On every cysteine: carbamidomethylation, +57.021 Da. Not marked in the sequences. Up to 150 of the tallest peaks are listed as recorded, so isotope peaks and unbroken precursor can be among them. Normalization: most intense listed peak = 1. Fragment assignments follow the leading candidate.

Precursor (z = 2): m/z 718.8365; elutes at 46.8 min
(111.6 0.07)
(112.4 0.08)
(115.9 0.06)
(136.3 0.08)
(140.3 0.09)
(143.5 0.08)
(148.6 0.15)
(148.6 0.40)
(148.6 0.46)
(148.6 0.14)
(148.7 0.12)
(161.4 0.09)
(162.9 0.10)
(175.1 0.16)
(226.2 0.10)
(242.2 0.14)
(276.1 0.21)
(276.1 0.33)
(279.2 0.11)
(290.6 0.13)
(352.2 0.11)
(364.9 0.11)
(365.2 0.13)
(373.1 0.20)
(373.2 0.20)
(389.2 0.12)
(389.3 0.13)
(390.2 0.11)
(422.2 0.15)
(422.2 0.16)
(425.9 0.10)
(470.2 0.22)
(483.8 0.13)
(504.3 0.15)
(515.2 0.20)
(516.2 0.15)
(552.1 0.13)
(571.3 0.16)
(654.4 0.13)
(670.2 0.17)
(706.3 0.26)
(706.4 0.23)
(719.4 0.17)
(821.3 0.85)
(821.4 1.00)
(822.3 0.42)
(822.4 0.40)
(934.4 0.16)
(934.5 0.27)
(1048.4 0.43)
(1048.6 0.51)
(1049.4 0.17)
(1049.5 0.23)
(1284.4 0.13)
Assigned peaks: 175.1: y1 | 242.2: b3 | 389.2: b4 or y3 | 504.3: y4 | 706.3: y6 | 821.4: y7 | 822.3: y7 isotope | 934.5: y8 | 1048.6: y9 | 1049.4: y9 isotope
Best match: LGAM[Oxidation]NIDSDN[Deamidated]TLR, probability 95%
Modified residues: oxidation on M4 and deamidation on N10
Elemental formula: C57H97N17O24S
Bonds covered: 7 of 12
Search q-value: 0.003
Stretches of unproven order: L1-A3, S8-D9, N10-L12

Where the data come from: Enzyme used for proteolysis: trypsin. Source instrument: Orbitrap Fusion Lumos. Fragment masses are of low resolution, good to about 0.5 m/z.